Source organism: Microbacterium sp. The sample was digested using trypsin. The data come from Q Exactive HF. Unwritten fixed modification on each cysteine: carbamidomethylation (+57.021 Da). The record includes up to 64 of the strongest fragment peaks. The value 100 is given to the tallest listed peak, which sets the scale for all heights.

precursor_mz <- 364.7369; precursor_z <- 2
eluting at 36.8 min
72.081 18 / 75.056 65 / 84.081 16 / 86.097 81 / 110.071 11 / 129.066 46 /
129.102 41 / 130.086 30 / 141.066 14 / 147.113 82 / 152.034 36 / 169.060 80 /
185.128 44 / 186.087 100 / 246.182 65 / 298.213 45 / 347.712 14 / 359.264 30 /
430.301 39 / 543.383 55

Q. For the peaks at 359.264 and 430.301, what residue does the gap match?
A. Difference 71.037, in line with alanine (A) (residue mass 71.037).

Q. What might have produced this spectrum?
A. GQLALVK
Est. probability: 99%

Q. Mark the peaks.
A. 147.113 [y1], 246.182 [y2], 359.264 [y3], 430.301 [y4], 543.383 [y5], 186.087 [b2], 129.102 [y1-H2O], 130.086 [y1-NH3], 169.060 [b2-NH3], 185.128 [int LA], 298.213 [int LAL], 72.081 [immonium V], 84.081 [immonium K-NH3], 86.097 [immonium L/I]

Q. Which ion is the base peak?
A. The ion b2 accounts for m/z 186.087: the first 2 residues (GQ), charge 1+.

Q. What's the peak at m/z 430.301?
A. At m/z 430.301 the ion is y4, which denotes the last 4 residues (ALVK), charge 1+.

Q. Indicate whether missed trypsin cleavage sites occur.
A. The peptide contains none.

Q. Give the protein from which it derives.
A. Large ribosomal subunit protein bL25 (rplY, A0A4Y4B805, Microbacterium maritypicum), residues 69 to 75; number of other genes with the same peptide: 1.